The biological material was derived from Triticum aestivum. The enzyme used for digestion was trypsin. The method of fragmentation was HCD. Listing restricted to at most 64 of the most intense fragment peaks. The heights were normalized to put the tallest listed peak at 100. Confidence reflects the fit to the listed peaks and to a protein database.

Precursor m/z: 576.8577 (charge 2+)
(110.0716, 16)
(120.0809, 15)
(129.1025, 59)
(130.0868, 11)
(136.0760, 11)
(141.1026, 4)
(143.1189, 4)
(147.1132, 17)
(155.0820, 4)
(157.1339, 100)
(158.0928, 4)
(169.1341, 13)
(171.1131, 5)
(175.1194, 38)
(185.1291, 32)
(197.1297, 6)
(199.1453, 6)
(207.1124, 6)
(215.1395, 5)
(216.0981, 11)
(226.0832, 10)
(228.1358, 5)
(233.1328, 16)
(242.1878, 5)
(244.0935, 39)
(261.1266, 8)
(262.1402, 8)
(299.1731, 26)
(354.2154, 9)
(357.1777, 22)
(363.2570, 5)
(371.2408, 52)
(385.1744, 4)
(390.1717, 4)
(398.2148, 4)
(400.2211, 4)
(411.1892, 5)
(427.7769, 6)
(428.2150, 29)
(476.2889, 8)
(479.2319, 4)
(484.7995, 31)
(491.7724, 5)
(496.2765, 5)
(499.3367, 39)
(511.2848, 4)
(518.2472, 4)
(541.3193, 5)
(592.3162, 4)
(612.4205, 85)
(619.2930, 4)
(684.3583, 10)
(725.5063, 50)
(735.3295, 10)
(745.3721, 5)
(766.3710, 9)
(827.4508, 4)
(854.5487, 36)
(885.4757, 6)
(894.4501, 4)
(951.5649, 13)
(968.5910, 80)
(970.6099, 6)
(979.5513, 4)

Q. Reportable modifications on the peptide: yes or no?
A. Modifications to report: none.

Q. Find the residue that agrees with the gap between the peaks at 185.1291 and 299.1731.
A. The step is 114.0440; asparagine (N) has residue mass 114.0429 and matches it.

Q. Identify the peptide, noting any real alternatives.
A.
- AINEILKPVR, 99%

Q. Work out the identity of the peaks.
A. a(2) = 157.1339; y(1)-NH3 = 158.0928; int(PV-CO) = 169.1341; y(1) = 175.1194; b(2) = 185.1291; int(PV) = 197.1297; int(NE-CO) = 216.0981; int(NE-H2O) = 226.0832; int(IN) = 228.1358; int(LK) = 242.1878; int(NE) = 244.0935; b(3) = 299.1731; y(3)-NH3 = 354.2154; int(INE) = 357.1777; y(6)(2+) = 363.2570; y(3) = 371.2408; a(4) = 400.2211; b(4)-NH3 = 411.1892; y(7)(2+) = 427.7769; b(4) = 428.2150; y(8)-NH3(2+) = 476.2889; y(8)(2+) = 484.7995; y(4) = 499.3367; y(5) = 612.4205; y(6) = 725.5063; y(7) = 854.5487; y(8)-NH3 = 951.5649; y(8) = 968.5910

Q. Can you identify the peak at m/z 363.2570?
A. The annotation at m/z 363.2570 is y(6)(2+), which stands for the last 6 residues (ILKPVR), charge 2+.

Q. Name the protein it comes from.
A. tyrosine--tRNA ligase (CFC21_109445, A0A9R1MLI2), residues 370 to 379; it is shared, with other genes numbering 4.

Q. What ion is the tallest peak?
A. You are looking at a(2) at m/z 157.1339, which corresponds to the first 2 residues (AI), charge 1+, minus CO.

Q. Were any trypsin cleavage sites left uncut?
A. None were missed.